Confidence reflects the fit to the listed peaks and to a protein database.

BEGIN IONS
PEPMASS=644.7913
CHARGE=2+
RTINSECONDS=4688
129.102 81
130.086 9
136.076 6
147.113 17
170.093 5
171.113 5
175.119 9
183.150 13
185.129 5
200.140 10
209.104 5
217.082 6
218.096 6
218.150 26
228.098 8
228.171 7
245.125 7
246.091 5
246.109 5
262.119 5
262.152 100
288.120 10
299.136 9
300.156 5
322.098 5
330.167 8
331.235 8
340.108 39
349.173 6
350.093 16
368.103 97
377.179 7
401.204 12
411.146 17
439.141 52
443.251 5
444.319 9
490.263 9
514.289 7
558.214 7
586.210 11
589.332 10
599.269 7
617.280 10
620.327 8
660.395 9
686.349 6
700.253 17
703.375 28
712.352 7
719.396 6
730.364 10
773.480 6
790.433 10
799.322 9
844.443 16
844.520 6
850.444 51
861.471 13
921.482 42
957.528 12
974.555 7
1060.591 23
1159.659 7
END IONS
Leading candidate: C[+39.9949]SHAFNVLDSR (70%)
Observed mass: 1287.568 Da
Fragment matches: y1 (175.12) | internal HA (209.10) | y2-NH3 (245.13) | internal FN (262.12) | y2 (262.15) | a3 (340.11) | b3-H2O (350.09) | b3 (368.10) | y3 (377.18) | a4 (411.15) | b4 (439.14) | y4 (490.26) | a5 (558.21) | b5 (586.21) | y5 (589.33) | y6-NH3 (686.35) | b6 (700.25) | y6 (703.38) | b7 (799.32) | y7 (850.44) | y8 (921.48)

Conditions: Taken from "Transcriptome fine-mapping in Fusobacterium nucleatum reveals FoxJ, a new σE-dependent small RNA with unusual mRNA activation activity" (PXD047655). The sample comes from Fusobacterium nucleatum subsp. nucleatum ATCC 23726. Conditions of this sample: strain: ATCC 23726; material: cells; genome: NZ_CP028109.1. Protein digestion was performed with trypsin. Spectra were recorded on Orbitrap Fusion using HCD fragmentation.